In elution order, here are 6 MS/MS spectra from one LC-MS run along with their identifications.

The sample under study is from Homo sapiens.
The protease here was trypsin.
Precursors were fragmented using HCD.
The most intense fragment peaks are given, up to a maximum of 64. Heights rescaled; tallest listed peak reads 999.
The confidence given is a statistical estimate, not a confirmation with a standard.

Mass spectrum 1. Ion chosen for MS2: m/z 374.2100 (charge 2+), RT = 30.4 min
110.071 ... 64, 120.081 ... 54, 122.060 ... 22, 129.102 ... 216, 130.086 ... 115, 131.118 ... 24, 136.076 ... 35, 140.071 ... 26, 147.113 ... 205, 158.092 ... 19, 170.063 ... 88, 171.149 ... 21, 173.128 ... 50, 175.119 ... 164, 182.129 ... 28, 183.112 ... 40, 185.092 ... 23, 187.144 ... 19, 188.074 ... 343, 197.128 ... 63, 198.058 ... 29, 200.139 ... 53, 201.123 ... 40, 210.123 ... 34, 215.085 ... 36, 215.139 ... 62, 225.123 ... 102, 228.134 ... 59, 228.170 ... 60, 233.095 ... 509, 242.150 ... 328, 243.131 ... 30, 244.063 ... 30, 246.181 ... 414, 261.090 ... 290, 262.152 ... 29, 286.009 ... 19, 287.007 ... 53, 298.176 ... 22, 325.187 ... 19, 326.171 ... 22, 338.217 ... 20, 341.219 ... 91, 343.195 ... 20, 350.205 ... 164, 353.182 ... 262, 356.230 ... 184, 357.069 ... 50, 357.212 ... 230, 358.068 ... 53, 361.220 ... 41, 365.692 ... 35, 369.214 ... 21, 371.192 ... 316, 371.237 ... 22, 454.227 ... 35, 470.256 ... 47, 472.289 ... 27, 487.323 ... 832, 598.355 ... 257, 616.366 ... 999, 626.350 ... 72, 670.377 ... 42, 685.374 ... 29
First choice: MEIQVK
How sure: probable
Other contenders: none
Backbone bonds with an ion: 4 of 5; Source protein: Nucleoprotein TPR (TPR, P12270)
Annotation: y1 147.113, y2 246.181, y4 487.323, y5 616.366, b2 261.090, y1-H2O 129.102, y1-NH3 130.086, y2-H2O 228.170, y3-H2O 356.230, y3-NH3 357.212, y5-H2O 598.355, a2 233.095, precursor-NH3(2+) 365.692, int QV-CO 200.139, int EI-CO 215.139, int EI-H2O 225.123, int QV 228.134, int IQ 242.150, int EI 243.131, int IQV 341.219, int EIQ-H2O 353.182, int EIQ 371.192

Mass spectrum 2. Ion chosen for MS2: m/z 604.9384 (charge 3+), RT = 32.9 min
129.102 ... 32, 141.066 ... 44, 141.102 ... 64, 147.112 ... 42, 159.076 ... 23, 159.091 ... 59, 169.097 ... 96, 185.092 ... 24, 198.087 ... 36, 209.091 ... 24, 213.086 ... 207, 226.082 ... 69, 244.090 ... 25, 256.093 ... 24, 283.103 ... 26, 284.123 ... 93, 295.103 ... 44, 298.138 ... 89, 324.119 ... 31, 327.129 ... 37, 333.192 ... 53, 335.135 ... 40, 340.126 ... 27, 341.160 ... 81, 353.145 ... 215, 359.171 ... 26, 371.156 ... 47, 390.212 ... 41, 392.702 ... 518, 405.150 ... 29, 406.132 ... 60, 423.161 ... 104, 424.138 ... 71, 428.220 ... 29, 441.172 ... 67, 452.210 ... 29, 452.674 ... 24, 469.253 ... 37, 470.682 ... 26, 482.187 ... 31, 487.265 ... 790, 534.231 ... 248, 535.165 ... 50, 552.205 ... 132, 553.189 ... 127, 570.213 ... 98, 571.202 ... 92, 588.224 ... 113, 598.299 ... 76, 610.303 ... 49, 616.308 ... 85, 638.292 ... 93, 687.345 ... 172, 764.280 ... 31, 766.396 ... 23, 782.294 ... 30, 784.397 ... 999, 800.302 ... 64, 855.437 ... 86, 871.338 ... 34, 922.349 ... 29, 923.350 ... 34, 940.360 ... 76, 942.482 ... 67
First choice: ENGGTEPDASAPAEPGWK
How sure: confident
Other contenders: none
Backbone bonds with an ion: 12 of 17; Source protein: Zinc finger C3HC-type protein 1 (ZC3HC1, Q86WB0)
Annotation: y1 147.112, y2 333.192, y3 390.212, y4 487.265, y5 616.308, y6 687.345, y7 784.397, y7(2+) 392.702, y8 855.437, y8(2+) 428.220, b2 244.090, b6 588.224, b8 800.302, b9 871.338, y1-H2O 129.102, y4-H2O 469.253, y5-H2O 598.299, b2-H2O 226.082, b3-H2O 283.103, b4-H2O 340.126, b5-H2O 441.172, b6-H2O 570.213, b6-NH3 571.202, b8-H2O 782.294, b10-H2O 940.360, int GT-H2O 141.066, int AP-CO 141.102, int GT 159.076, int AP 169.097, int PD-CO 185.092, int PD 213.086, int PDA 284.123, int PAE 298.138, int PGW 341.160, int PDAS 371.156, int PAEPG 452.210, int PAEPGW 638.292, W immonium 159.091

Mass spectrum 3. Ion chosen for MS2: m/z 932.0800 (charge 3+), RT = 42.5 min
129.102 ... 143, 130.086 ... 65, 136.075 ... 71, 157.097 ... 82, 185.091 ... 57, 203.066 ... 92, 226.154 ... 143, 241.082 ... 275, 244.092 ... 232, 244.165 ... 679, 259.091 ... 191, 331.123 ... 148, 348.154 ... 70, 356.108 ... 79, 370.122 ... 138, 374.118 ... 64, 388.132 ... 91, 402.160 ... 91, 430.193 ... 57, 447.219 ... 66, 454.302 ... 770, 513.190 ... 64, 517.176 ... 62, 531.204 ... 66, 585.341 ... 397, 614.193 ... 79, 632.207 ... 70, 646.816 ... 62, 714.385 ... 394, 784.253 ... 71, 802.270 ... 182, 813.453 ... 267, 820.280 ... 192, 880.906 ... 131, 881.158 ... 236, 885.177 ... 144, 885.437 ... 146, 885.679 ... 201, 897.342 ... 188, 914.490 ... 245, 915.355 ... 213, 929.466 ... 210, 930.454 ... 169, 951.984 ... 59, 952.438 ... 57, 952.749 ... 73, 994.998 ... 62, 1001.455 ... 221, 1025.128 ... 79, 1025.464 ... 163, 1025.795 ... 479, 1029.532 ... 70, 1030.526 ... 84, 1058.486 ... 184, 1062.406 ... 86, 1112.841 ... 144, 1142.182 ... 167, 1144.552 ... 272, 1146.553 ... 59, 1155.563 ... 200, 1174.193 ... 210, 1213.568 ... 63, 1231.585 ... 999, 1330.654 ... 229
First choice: EEEEDSTIEASDQVSDDTVEMPLPK picked at isotope +1
How sure: probable
Other contenders: none
Backbone bonds with an ion: 16 of 24; Source protein: Nucleoprotein TPR (TPR, P12270)
Annotation: y2 244.165, y4 454.302, y5 585.341, y6 714.385, y7 813.453, y8 914.490, y9 1029.532, y10 1144.552, y11 1231.585, y12 1330.654, b2 259.091, b3 388.132, b4 517.176, b5 632.207, b7 820.280, b9 1062.406, y1-H2O 129.102, y1-NH3 130.086, y2-H2O 226.154, y11-H2O 1213.568, b2-H2O 241.082, b3-H2O 370.122, b5-H2O 614.193, b7-H2O 802.270, b8-H2O 915.355, int DS 203.066, int DQ 244.092, int SDQ 331.123, int EED-H2O 356.108, int EED 374.118, int ASDQ 402.160, int SDQV 430.193

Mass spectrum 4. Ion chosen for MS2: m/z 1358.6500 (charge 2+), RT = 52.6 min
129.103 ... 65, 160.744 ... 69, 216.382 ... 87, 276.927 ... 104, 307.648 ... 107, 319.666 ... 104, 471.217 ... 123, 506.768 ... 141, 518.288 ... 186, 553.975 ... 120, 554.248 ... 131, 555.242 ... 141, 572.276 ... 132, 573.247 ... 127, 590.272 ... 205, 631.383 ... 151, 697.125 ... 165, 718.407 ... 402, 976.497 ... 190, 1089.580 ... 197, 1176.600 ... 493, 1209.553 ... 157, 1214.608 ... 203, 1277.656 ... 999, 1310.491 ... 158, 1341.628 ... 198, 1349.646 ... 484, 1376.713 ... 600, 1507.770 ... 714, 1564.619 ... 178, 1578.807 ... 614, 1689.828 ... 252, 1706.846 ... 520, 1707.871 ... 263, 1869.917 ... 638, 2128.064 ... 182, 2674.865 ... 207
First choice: TSTSNVEQYQAMVTSLEESLNKEK
How sure: confident
Other contenders: none
Backbone bonds with an ion: 13 of 23; Source protein: Nucleoprotein TPR (TPR, P12270)
Annotation: y4 518.288, y5 631.383, y6 718.407, y8 976.497, y9 1089.580, y10 1176.600, y11 1277.656, y12 1376.713, y13 1507.770, y14 1578.807, y15 1706.846, y16 1869.917, b6 590.272, b11 1209.553, y1-H2O 129.103, y15-NH3 1689.828, b6-H2O 572.276, b6-NH3 573.247, precursor-H2O(2+) 1349.646, int NVEQ 471.217

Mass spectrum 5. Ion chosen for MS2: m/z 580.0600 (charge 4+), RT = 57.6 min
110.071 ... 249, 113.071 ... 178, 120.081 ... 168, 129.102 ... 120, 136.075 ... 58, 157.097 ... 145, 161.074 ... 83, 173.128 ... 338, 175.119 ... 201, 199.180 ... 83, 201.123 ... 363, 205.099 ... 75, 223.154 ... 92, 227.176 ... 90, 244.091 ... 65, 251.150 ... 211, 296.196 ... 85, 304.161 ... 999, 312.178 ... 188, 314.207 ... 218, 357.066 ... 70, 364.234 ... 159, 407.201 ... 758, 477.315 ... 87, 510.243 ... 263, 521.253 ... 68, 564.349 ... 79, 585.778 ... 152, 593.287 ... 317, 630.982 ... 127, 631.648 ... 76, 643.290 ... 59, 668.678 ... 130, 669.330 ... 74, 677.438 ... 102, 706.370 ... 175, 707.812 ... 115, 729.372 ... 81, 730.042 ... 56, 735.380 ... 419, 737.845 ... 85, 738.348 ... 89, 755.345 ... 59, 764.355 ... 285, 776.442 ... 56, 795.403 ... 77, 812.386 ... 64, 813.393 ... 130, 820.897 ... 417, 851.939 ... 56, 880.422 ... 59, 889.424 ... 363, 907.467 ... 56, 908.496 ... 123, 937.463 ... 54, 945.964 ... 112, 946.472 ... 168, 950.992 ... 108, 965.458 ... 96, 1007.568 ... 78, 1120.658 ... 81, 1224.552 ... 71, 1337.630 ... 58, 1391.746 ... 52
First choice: ISLLLHLLEDELDHRTDER
How sure: confident
Other contenders: none
Backbone bonds with an ion: 14 of 18; Source protein: Zinc finger C3HC-type protein 1 (ZC3HC1, Q86WB0)
Annotation: y1 175.119, y2 304.161, y6 813.393, y6(2+) 407.201, y8(2+) 521.253, y9(2+) 585.778, y10(2+) 643.290, y11(2+) 707.812, y12(2+) 764.355, y13(2+) 820.897, y14(2+) 889.424, y14(3+) 593.287, y15(2+) 945.964, y15(3+) 630.982, y16(3+) 668.678, y17(3+) 706.370, y18(3+) 735.380, b2 201.123, b3 314.207, b6 677.438, y12-H2O(2+) 755.345, y13-NH3(2+) 812.386, y14-H2O(2+) 880.422, y15-NH3(2+) 937.463, b3-H2O 296.196, a2 173.128, int LL-CO 199.180, int LH-CO 223.154, int LL 227.176, int LH 251.150, int LLH 364.234, int LLLH 477.315, int DHRT 510.243, H immonium 110.071, y15(2+) iso1 946.472

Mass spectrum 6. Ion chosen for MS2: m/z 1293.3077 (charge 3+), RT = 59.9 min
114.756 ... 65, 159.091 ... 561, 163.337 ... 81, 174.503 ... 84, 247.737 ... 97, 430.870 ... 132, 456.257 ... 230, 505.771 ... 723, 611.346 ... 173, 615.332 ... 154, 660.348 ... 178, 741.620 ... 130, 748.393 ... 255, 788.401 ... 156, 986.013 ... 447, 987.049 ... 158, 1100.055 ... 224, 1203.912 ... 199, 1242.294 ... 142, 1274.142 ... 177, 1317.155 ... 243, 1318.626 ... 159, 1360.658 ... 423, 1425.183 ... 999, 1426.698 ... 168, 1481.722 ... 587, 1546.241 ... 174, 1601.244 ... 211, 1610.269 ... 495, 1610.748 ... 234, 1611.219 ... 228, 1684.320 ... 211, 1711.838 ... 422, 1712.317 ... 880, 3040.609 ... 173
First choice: VGLWGFQQIESSMTDLDASFGLTSSPIPGLEGRPER
How sure: probable
Other contenders: none
Backbone bonds with an ion: 11 of 35; Source protein: Zinc finger C3HC-type protein 1 (ZC3HC1, Q86WB0)
Annotation: y9(2+) 505.771, y14(2+) 748.393, y19(2+) 986.013, y21(2+) 1100.055, y25(2+) 1317.155, y26(2+) 1360.658, y27(2+) 1425.183, y28(2+) 1481.722, y32(2+) 1711.838, b4 456.257, b6 660.348, b7 788.401, y30-NH3(2+) 1601.244, W immonium 159.091